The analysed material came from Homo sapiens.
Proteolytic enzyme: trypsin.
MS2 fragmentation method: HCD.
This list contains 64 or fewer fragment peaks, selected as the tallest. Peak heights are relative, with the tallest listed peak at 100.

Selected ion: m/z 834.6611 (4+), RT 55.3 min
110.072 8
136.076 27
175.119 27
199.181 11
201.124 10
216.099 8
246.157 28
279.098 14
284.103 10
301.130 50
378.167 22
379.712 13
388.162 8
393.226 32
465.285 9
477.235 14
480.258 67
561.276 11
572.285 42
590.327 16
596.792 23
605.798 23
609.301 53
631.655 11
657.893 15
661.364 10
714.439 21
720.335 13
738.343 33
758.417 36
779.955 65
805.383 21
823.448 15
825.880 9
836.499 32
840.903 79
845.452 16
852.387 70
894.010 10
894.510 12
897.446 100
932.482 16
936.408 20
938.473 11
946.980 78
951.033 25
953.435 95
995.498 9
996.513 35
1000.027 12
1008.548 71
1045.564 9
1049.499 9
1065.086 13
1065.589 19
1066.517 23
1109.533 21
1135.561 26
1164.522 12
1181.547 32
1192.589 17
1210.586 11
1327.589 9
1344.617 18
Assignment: YHSLAPMYYRGAQAAIVVYDITNEESFAR
How sure: near certain, 99%
Modifications: none; Elemental formula: C151H223N39O45S; Protein: Ras-related protein Rab-5A (RAB5A, P20339); Observed mass: 3334.615 Da
What each peak is: 175.12 (y1 +R), 246.16 (y2 +A), 393.23 (y3 +F), 480.26 (y4 +S), 609.30 (y5 +E), 738.34 (y6 +E), 852.39 (y7 +N), 953.44 (y8 +T), 1066.52 (y9 +I), 1181.55 (y10 +D), 1344.62 (y11 +Y), 301.13 (b2 +YH), 388.16 (b3 +S), 572.29 (b5 +LA), 805.38 (b14^2+), 840.90 (b15^2+ +A), 897.45 (b16^2+ +I), 946.98 (b17^2+ +V), 631.66 (b17^3+), 996.51 (b18^2+ +V), 1135.56 (b20^2+ +YD), 720.34 (y6-H2O), 936.41 (y8-NH3), 1049.50 (y9-NH3), 1164.52 (y10-NH3), 1327.59 (y11-NH3), 938.47 (b17-NH3^2+), 201.12 (SL internal), 216.10 (TN internal), 279.10 (YD internal), 378.17 (VYD internal), 477.24 (VVYD internal), 110.07 (Imm-H), 136.08 (Imm-Y)